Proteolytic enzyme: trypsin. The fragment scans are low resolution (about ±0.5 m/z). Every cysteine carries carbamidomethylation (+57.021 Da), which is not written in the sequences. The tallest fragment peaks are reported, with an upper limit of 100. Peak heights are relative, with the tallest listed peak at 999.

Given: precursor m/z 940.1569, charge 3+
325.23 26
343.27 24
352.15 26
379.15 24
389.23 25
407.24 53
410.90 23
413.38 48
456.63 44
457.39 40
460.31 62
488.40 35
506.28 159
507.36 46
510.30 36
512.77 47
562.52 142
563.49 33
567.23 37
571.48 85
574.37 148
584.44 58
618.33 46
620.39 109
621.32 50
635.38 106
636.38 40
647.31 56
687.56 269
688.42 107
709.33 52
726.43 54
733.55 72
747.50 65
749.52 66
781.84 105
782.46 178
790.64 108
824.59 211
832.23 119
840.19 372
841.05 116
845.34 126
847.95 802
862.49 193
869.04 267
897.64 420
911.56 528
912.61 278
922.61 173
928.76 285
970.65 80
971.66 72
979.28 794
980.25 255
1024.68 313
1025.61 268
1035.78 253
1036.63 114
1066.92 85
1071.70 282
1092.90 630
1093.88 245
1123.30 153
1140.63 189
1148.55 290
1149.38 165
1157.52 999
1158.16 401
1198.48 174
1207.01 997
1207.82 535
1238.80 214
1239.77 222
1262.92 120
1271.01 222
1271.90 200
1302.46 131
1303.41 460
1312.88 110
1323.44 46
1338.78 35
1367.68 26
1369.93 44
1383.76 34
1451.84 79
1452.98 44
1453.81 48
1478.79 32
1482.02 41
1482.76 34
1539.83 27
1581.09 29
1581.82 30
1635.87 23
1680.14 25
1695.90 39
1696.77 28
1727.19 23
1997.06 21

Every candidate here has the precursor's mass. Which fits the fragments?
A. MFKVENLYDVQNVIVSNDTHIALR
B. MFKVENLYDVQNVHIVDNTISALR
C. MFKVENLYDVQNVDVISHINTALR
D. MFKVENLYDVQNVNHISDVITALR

The peptide is MFKVENLYDVQNVDVISHINTALR (C). The b and y ion matches total 27 for A, 25 for B, 37 for C and 29 for D.

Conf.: confident, 99%
Matched peaks: y4 = 460.31; y5 = 574.37; y6 = 687.56; y7 = 824.59; y8 = 911.56; y9 = 1024.68; y10++ = 562.52; y11 = 1238.80; y13 = 1451.84; y13++ = 726.43; y14++ = 790.64; y15++ = 840.19; y16++ = 897.64; y17++ = 979.28; y18++ = 1035.78; y19++ = 1092.90; y20++ = 1157.52; y21++ = 1207.01; y22++ = 1271.01; b3 = 407.24; b4 = 506.28; b5 = 635.38; b6 = 749.52; b7 = 862.49; b9 = 1140.63; b10 = 1239.77; b11 = 1367.68; b14 = 1695.90; b18++ = 1066.92; b19++ = 1123.30; b3-H2O = 389.23; b4-H2O = 488.40; b5-NH3 = 618.33; y22+++ or b14++ = 847.95; b4 13C = 507.36; b5 13C = 636.38; y6 13C = 688.42; y8 13C = 912.61; y13 13C = 1452.98; b14 13C = 1696.77